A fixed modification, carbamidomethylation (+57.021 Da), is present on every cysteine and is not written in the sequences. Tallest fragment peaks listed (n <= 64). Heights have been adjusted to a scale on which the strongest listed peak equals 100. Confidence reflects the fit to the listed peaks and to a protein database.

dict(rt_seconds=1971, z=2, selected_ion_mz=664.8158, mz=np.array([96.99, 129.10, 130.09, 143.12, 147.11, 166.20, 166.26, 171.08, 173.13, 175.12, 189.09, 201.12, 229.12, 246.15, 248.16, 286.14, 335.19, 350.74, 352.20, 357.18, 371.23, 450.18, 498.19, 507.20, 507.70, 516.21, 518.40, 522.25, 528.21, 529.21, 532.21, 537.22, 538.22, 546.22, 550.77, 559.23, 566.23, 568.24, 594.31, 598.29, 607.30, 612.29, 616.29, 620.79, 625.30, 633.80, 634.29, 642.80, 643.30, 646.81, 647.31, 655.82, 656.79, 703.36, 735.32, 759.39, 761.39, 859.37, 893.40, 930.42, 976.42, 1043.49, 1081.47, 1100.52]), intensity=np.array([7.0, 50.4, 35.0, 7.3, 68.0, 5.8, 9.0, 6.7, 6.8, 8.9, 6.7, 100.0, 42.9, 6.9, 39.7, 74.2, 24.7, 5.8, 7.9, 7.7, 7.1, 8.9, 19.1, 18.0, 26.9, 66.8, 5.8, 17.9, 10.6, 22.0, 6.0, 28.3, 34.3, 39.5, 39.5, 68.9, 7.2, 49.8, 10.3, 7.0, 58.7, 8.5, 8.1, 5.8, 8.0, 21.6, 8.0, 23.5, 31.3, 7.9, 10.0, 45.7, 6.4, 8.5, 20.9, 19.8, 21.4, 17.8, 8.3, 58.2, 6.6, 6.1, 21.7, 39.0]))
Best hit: DLGLAQDSATSTK with a sodium ion in place of a proton (+21.982 Da) (unlocalised)
Conf.: 90%
Marked peaks: 201.12 (a2); 286.14 (b3); 147.11 (y1); 607.30 (y12^2); 930.42 (y9); 129.10 (y1-H2O); 655.82 (p-H2O^2); 229.12 (b2); 248.16 (y2); 550.77 (y11^2); 1100.52 (y11); 130.09 (y1-NH3); 335.19 (y3); 1081.47 (b11); 735.32 (b7); 522.25 (y10^2); 859.37 (y8); 594.31 (y6); 893.40 (b9); 189.09 (internal TS); 171.08 (internal TS-H2O); 1043.49 (y10)

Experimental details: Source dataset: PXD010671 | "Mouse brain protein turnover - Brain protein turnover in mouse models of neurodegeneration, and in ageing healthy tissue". The sample was prepared from Mus musculus. Proteins were proteolysed with trypsin. The peptide ions were fragmented by HCD; the mass spectrometer was Q Exactive.